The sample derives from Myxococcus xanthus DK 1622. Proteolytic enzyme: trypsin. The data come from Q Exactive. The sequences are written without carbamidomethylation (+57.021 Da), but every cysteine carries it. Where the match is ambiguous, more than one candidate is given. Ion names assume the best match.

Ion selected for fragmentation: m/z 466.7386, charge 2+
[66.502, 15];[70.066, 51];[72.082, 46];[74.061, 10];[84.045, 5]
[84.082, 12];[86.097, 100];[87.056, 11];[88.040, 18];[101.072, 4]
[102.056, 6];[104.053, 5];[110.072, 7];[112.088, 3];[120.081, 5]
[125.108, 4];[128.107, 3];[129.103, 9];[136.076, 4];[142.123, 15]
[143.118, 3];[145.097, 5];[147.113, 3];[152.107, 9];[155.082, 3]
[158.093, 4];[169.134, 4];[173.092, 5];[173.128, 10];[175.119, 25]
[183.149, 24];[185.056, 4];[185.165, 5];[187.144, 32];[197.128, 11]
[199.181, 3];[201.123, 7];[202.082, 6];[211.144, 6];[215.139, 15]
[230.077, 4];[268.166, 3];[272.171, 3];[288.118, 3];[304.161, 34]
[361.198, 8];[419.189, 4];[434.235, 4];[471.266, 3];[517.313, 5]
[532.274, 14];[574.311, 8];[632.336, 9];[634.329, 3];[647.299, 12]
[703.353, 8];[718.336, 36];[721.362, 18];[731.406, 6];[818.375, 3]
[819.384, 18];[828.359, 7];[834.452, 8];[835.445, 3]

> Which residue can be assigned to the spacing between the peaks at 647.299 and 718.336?
The gap is 71.037, which matches alanine (A), residue mass 71.037.

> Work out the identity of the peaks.
- 74.06: T immonium
- 84.05: E-H2O immonium
- 86.10: L/I immonium
- 88.04: D immonium
- 102.06: E immonium
- 112.09: R-NH3 immonium
- 145.10: internal TA-CO
- 155.08: internal TA-H2O
- 158.09: y1-NH3
- 173.09: internal TA
- 175.12: y1
- 187.14: a2
- 197.13: b2-H2O
- 215.14: b2
- 268.17: b3-H2O
- 288.12: internal TAD
- 304.16: y2
- 419.19: y3
- 532.27: y4
- 647.30: y5
- 718.34: y6
- 819.38: y7

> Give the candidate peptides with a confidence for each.
LTADLDER
Reliability: 99%

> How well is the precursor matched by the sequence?
By calculation the m/z is 466.7378, which means an error of +1.7 ppm.

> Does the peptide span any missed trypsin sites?
Zero.

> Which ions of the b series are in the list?
b2.